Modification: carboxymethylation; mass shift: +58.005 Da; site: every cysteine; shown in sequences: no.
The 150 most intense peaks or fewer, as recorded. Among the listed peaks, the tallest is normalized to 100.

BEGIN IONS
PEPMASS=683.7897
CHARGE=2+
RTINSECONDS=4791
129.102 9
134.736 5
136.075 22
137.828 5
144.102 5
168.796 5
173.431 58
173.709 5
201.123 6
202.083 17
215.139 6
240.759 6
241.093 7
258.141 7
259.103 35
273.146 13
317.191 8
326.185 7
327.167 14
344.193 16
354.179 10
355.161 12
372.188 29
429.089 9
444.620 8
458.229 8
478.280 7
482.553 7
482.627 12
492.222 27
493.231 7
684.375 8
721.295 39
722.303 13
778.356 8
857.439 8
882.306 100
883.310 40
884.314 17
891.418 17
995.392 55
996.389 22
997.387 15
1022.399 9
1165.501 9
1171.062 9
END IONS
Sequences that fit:
* SNGLICGGN(+0.98)GVCR | 95%
Mass error: -0.3 ppm; Intensity explained: 62%; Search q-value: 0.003; From protein: Integrin beta-1 (Itgb1, P09055); Precursor neutral mass: 1365.565 Da; Residues whose order the peaks leave open: S1-N2, G7-N9, G10-R13
Ions assigned: y(8) 882.306 | y(9) 995.392 | y(8) 13C 883.310 | y(7) 721.295 | b(3) 259.103 | b(4) 372.188 | y(4) 492.222 | y(9) 13C 996.389 | b(2) 202.083 | y(8) 13C2 884.314 | a(4) 344.193 | y(9) 13C2 997.387 | y(7) 13C 722.303 | b(4)-NH3 355.161 | b(4)-H2O 354.179 | y(11) 1165.501 | b(3)-H2O 241.093 | y(4) 13C 493.231

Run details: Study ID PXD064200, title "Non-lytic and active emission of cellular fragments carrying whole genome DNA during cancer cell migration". The analysed material came from Mus musculus. Enzymatic digestion was performed using trypsin. The instrument in this experiment was Orbitrap Fusion.